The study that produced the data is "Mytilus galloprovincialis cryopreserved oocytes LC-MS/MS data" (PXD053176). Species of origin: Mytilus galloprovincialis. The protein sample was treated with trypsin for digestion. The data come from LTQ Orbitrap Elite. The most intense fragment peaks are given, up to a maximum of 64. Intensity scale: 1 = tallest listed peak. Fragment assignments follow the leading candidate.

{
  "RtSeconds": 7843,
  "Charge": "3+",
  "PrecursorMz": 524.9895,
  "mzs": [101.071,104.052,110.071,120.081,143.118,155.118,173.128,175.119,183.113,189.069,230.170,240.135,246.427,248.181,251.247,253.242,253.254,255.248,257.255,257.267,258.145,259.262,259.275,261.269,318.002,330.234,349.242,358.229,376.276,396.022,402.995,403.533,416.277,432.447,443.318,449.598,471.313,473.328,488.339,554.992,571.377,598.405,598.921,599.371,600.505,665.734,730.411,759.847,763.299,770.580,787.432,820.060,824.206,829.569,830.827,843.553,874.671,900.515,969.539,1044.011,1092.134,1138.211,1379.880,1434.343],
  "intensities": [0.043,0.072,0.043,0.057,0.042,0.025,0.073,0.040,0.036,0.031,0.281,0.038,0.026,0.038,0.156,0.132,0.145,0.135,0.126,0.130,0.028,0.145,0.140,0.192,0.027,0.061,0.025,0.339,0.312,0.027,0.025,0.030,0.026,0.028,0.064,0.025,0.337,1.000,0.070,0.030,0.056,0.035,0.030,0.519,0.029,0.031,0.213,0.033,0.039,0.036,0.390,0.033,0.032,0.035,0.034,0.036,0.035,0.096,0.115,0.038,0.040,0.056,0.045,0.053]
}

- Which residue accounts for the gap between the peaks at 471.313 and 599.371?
  Here the gap is 128.058, a match for glutamine (Q) with its residue mass of 128.059.

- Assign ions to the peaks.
  376.276 (y(1)); 473.328 (y(2)); 843.553 (y(6)); 358.229 (b(1)); 471.313 (b(2)); 599.371 (b(3)); 730.411 (b(4)); 787.432 (b(5)); 900.515 (b(6)); 969.539 (b(7)-H2O); 330.234 (a(1)); 443.318 (a(2)); 571.377 (a(3)); 189.069 (internal MG); 240.135 (internal GLS-H2O); 258.145 (internal GLS); 101.071 (imm. Q); 104.052 (imm. M); 230.170 (cleaved tag)

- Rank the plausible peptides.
  [TMT6plex]-QIQMGLSLPK[TMT6plex] (confidence 0.99)

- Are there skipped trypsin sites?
  No missed cleavages.

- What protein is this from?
  Vitellogenin (MGAL_10B083961, A0A8B6F3S5), residues 1653 to 1662.

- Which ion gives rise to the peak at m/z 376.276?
  The ion y(1) gives the peak at m/z 376.276; it corresponds to the last residue (K), charge 1+.

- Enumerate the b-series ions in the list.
  b1, b2, b3, b4, b5 and b6.